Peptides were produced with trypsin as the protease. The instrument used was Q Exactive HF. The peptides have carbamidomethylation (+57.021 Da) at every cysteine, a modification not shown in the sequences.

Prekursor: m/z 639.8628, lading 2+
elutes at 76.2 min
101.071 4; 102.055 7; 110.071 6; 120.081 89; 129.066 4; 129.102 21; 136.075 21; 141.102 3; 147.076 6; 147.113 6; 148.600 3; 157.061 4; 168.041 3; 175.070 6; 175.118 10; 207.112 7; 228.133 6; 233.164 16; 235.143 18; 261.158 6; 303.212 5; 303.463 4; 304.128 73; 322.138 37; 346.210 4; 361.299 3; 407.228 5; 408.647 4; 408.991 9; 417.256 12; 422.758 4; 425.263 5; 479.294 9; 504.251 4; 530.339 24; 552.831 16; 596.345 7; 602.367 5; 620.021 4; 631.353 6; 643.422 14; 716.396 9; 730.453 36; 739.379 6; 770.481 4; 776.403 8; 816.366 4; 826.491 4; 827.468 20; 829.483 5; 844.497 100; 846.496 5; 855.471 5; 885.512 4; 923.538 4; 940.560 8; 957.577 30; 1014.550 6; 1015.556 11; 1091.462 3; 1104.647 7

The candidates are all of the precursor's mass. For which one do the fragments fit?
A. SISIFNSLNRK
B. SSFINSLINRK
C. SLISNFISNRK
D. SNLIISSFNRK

Answer: B

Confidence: 99%
Fragment matches:
147.113 y1
303.212 y2
417.256 y3
530.339 y4
643.422 y5
730.453 y6
844.497 y7
957.577 y8
479.294 y8^2
1104.647 y9
552.831 y9^2
596.345 y10^2
175.070 b2
322.138 b3
129.102 y1-H2O
826.491 y7-H2O
827.468 y7-NH3
940.560 y8-NH3
157.061 b2-H2O
304.128 b3-H2O
147.076 a2
631.353 precursor-NH3^2
228.133 int IN
233.164 int FI-CO
261.158 int FI
120.081 immonium F